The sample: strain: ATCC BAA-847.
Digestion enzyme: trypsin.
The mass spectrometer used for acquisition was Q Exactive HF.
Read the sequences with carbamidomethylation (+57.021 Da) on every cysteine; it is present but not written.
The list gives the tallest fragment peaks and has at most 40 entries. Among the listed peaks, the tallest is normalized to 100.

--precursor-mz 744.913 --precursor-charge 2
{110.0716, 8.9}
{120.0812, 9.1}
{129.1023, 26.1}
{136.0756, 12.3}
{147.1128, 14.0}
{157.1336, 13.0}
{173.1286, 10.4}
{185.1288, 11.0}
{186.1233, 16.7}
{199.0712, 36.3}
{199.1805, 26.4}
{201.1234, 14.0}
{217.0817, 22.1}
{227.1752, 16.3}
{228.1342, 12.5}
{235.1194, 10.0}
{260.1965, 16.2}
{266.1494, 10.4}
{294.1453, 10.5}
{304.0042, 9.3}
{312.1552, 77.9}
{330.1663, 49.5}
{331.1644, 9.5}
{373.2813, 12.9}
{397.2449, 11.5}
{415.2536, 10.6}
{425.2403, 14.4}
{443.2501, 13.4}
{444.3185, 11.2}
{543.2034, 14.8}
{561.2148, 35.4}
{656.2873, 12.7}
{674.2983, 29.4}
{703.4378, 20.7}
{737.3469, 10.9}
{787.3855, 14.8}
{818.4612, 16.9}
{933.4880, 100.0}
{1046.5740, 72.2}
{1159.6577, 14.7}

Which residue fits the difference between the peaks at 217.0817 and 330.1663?
With a residue mass of 113.0841, leucine or isoleucine (L/I) matches the gap of 113.0846.

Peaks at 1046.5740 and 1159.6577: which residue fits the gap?
A difference of 113.0837 is observed; it matches leucine or isoleucine (L/I), residue mass 113.0841.

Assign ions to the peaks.
147.1128 (y1), 260.1965 (y2), 373.2813 (y3), 444.3185 (y4), 703.4378 (y7), 818.4612 (y8), 933.4880 (y9), 1046.5740 (y10), 1159.6577 (y11), 217.0817 (b2), 330.1663 (b3), 443.2501 (b4), 129.1023 (y1-H2O), 199.0712 (b2-H2O), 312.1552 (b3-H2O), 425.2403 (b4-H2O), 415.2536 (a4), 157.1336 (int(AI-CO)), 173.1286 (int(SL-CO)), 185.1288 (int(AI)), 199.1805 (int(LL-CO)), 201.1234 (int(SL)), 227.1752 (int(LL))

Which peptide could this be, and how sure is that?
ESLLLN[Deamidated]DTSAAILK, 0.99

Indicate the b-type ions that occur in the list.
b2, b3 and b4.